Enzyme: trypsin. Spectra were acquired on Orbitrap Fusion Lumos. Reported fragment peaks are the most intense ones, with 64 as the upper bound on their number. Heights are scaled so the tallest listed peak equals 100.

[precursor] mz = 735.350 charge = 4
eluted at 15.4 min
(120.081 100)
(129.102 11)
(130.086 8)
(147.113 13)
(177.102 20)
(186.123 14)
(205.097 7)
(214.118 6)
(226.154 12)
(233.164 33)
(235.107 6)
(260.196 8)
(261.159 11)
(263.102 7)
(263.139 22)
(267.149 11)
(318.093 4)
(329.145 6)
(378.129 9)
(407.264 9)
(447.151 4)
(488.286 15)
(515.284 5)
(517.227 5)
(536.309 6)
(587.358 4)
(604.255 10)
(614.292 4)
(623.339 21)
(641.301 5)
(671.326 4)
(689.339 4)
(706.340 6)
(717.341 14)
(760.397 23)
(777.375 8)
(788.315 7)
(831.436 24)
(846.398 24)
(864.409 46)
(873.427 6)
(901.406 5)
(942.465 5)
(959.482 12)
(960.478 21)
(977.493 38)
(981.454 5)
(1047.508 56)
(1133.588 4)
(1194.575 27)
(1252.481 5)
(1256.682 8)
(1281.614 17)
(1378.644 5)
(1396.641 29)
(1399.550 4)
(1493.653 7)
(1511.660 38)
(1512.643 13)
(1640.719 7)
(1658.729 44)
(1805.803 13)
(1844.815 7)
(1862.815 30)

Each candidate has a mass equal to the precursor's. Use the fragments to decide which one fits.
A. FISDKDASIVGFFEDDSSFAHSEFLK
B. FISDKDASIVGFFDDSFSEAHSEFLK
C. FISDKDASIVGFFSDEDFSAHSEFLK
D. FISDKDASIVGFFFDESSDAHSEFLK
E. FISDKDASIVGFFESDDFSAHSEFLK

B

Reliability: 99%
Peak annotations: 147.113 = y1 | 260.196 = y2 | 407.264 = y3 | 536.309 = y4 | 623.339 = y5 | 760.397 = y6 | 831.436 = y7 | 960.478 = y8 | 1047.508 = y9 | 1194.575 = y10 | 1281.614 = y11 | 641.301 = y11^2+ | 1396.641 = y12 | 1511.660 = y13 | 1658.729 = y14 | 1805.803 = y15 | 1862.815 = y16 | 981.454 = y17^2+ | 261.159 = b2 | 706.340 = b6 | 777.375 = b7 | 864.409 = b8 | 977.493 = b9 | 1133.588 = b11 | 129.102 = y1-H2O | 130.086 = y1-NH3 | 942.465 = y8-H2O | 1493.653 = y13-H2O | 1844.815 = y16-H2O | 846.398 = b8-H2O | 959.482 = b9-H2O | 233.164 = a2 | 177.102 = internal GF-CO | 205.097 = internal GF | 235.107 = internal SF | 263.102 = internal FD | 318.093 = internal DDS | 378.129 = internal FDD | 120.081 = Imm-F